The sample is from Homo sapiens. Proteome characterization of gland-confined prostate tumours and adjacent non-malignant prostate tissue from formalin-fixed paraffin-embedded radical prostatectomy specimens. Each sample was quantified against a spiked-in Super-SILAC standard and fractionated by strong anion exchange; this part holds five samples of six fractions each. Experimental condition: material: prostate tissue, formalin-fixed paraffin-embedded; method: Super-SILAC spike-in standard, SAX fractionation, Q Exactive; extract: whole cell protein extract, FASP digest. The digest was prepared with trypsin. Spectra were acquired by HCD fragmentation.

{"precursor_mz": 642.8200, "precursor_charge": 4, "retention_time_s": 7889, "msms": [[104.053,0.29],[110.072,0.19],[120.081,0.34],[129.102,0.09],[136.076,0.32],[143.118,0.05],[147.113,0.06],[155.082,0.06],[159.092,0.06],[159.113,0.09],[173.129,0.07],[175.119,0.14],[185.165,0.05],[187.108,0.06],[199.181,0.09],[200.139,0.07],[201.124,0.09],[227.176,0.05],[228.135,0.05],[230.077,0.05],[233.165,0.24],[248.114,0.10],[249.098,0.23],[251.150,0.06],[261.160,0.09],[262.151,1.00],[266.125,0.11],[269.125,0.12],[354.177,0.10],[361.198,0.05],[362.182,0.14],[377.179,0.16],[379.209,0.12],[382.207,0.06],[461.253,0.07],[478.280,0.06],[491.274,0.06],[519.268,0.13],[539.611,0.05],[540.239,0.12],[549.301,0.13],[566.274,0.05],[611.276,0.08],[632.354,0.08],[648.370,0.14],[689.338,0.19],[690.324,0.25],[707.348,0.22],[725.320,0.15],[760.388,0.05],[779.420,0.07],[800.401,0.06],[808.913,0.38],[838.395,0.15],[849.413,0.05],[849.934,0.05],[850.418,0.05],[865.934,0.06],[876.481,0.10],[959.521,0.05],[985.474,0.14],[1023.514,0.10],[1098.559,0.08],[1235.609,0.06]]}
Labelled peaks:
175.119	y1
262.151	y2
377.179	y3
540.239	y4
611.276	y5
725.320	y6
985.474	y8
1098.559	y9
1235.609	y10
760.388	y13(2+)
808.913	y14(2+)
539.611	y14(3+)
266.125	b2
379.209	b3
478.280	b4
707.348	b6
354.177	b6(2+)
838.395	b7
865.934	b15(2+)
800.401	y14-17(2+)
248.114	b2-18
249.098	b2-17
361.198	b3-18
362.182	b3-17
461.253	b4-17
689.338	b6-18
690.324	b6-17
155.082	int. PG
200.139	int. NL-28
228.135	int. NL
230.077	int. ND
233.165	int. LF-28
251.150	int. HI
261.160	int. LF
269.125	int. NPG
382.207	int. PGNL
519.268	int. PGNLH
632.354	int. PGNLHL
104.053	imm. M
110.072	imm. H
120.081	imm. F
136.076	imm. Y
Match: QHIVNDMNPGNLHLFINAYN(+0.98)SR (very strong)
Mods: deamidation on N20
Monoisotopic mass: 2567.2339 Da
Error: +6.6 ppm
Backbone bonds with an ion: 17 of 21
Source protein: Protein NDRG1 (NDRG1, Q92597)
Residues: 213-234
Species: Homo sapiens
Neutral mass: 2567.251 Da